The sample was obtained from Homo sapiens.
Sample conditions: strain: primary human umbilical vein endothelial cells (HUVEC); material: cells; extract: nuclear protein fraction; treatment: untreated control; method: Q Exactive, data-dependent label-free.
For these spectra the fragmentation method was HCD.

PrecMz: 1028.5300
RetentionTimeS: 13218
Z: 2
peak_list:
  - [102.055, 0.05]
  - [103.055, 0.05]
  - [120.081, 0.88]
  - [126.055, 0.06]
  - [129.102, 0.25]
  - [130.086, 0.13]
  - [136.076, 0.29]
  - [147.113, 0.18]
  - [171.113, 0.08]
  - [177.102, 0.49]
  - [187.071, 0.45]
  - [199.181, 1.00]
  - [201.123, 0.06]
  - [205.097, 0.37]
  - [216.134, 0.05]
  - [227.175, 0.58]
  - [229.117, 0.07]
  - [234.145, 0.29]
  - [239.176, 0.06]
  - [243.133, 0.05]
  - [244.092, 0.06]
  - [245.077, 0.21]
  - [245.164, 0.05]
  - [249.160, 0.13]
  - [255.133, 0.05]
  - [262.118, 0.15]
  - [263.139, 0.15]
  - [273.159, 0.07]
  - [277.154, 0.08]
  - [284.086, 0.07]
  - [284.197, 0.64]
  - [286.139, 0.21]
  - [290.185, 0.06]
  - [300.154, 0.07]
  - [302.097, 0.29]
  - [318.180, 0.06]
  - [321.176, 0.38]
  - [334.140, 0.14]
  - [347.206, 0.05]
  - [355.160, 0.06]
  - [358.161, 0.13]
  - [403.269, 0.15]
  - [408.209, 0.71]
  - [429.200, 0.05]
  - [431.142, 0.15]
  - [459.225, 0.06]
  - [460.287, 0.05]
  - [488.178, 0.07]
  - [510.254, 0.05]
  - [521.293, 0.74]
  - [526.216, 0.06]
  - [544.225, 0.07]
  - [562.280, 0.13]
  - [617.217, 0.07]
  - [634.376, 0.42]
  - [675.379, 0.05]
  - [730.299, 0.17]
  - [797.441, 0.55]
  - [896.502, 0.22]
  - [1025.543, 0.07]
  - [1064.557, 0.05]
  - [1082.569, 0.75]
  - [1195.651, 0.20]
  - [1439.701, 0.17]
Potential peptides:
1) ILGFGEDELGEVYILSSSK | 0.99
Mods: none; Molecular formula: C93H146N20O32; Calculated monoisotopic mass: 2055.0412 Da; Mass error: +2.1 ppm; Bond coverage: 13 of 18; Source protein: Hedgehog-interacting protein (HHIP, Q96QV1); Position in protein: 551-569; Organism: Homo sapiens; Stretches of unproven order: F4-E8
Explained peaks:
102.055  Imm-E
120.081  Imm-F
129.102  y1-H2O
130.086  y1-NH3
136.076  Imm-Y
147.113  y1
171.113  internal LG
177.102  internal GF-CO
187.071  internal GE
199.181  a2
201.123  internal LS
205.097  internal GF
216.134  y2-H2O
227.175  b2
229.117  internal EV
234.145  y2
243.133  internal EL
245.077  internal ED
249.160  internal YI-CO
262.118  internal GFG
263.139  internal VY
277.154  internal YI
284.086  internal GED-H2O
284.197  b3
286.139  internal GEV
300.154  internal ELG
302.097  internal GED
318.180  internal LGF
321.176  y3
334.140  internal FGE
358.161  internal DEL
408.209  y4
429.200  internal ELGE
431.142  internal GEDE
521.293  y5
634.376  y6
797.441  y7
896.502  y8
1025.543  y9
1064.557  y10-H2O
1082.569  y10
1195.651  y11